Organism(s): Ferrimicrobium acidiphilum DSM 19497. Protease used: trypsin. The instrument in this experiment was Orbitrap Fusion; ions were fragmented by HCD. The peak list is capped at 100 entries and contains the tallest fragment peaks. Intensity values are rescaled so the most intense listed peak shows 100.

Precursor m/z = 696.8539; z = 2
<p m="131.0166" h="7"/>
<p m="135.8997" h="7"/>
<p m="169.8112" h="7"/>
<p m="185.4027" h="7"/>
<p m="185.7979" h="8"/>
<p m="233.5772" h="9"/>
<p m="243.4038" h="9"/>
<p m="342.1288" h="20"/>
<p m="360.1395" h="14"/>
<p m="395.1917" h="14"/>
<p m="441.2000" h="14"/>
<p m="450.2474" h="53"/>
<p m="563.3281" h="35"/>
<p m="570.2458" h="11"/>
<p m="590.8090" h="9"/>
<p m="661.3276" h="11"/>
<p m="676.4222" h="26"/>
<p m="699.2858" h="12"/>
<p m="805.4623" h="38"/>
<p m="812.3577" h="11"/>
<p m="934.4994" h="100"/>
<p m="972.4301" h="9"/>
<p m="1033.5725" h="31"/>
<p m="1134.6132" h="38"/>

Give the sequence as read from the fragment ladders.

With a charge of 2+, the precursor at m/z 696.8539 amounts to 1391.693 Da as a neutral molecule.

y ladder, read from the C-terminal end, beginning with water plus a proton (19.018):
y ion 450.2474: +431.2296 = an unassigned stretch
y ion 563.3281: +113.0807 = L/I
y ion 676.4222: +113.0941 = L/I
y ion 805.4623: +129.0401 = E
y ion 934.4994: +129.0371 = E
y ion 1033.5725: +99.0731 = V
y ion 1134.6132: +101.0407 = T
Remaining mass between the last y ion and MH+: 258.09 = a mass that would fit E + E

Together the steps give [258.09 Da]TVEELL[431.2296 Da], with each open stretch written as its mass. I and L are not distinguished.

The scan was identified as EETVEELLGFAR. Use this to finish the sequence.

258.09 Da is EE, whose residues add up to 258.085.
431.2296 Da is GFAR, whose residues add up to 431.228.
Whole peptide: calculated 1391.693 Da, measured 1391.693.

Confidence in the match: firm
Marked peaks: {"y4": 450.2474, "y5": 563.3281, "y6": 676.4222, "y7": 805.4623, "y8": 934.4994, "y9": 1033.5725, "y10": 1134.6132, "b3": 360.1395, "b3-H2O": 342.1288, "b4-H2O": 441.2000, "b5-H2O": 570.2458, "b6-H2O": 699.2858, "b7-H2O": 812.3577}